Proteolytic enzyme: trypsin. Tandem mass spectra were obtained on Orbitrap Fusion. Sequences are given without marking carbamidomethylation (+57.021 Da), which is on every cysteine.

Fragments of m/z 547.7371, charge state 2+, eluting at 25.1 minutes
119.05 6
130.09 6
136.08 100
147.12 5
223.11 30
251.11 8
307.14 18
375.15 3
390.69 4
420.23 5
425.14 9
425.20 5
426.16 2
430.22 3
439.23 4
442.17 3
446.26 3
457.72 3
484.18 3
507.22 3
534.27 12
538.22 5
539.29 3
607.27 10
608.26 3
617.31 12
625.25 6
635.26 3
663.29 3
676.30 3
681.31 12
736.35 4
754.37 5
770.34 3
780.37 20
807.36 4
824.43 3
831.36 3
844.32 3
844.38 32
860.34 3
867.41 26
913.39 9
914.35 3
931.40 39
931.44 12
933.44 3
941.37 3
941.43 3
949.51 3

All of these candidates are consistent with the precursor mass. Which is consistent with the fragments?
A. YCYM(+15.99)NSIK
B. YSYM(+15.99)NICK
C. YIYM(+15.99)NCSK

Choice B (YSYM(+15.99)NICK).

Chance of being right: 0.99
Marked peaks: 130.09 y1-NH3 | 136.08 imm(Y) | 223.11 a2 | 251.11 b2 | 307.14 y2 | 420.23 y3 | 534.27 y4 | 617.31 y5-CH4SO | 681.31 y5 | 780.37 y6-CH4SO | 844.38 y6 | 913.39 y7-H2O | 931.40 y7